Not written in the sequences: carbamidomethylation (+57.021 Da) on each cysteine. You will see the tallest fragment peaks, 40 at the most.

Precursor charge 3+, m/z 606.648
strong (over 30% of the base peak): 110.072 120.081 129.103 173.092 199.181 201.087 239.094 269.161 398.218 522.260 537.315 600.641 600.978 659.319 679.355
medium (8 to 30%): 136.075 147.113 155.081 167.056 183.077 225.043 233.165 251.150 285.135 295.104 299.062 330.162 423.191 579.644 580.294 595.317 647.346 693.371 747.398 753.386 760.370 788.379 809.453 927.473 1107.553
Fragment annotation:
147.113: y1 +K
423.191: y3 +M[+15.9949]E
522.260: y4 +V
659.319: y5 +H
330.162: y5++
760.370: y6 +T
1107.553: y9 +FSL
679.355: y11++ +HL
201.087: b2 +EA
129.103: y1-H2O
595.317: y5-CH4SO
809.453: y7-CH4SO
183.077: b2-H2O
580.294: b5-H2O
693.371: b6-H2O
927.473: b8-H2O
173.092: a2
600.641: parent-H2O+++
600.978: parent-NH3+++
251.150: internal HL
285.135: internal FH
398.218: internal LFH
110.072: Imm-H
120.081: Imm-F
Proposed peptides:
1. EALFHLFSLTHVM[+15.9949]EK	0.99
Calculated mass: 1816.9182 Da
Bonds covered: 8 of 14
From protein: Protein zyg-11 homolog B (ZYG11B, Q9C0D3)
Organism: Homo sapiens
Observed mass: 1816.922 Da
Order not shown by the fragments: E1-A2, L3-F4, H5-L6, F7-L9, M13-E14

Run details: Origin (species): Homo sapiens. The protease here was trypsin. Precursor fragmentation: HCD.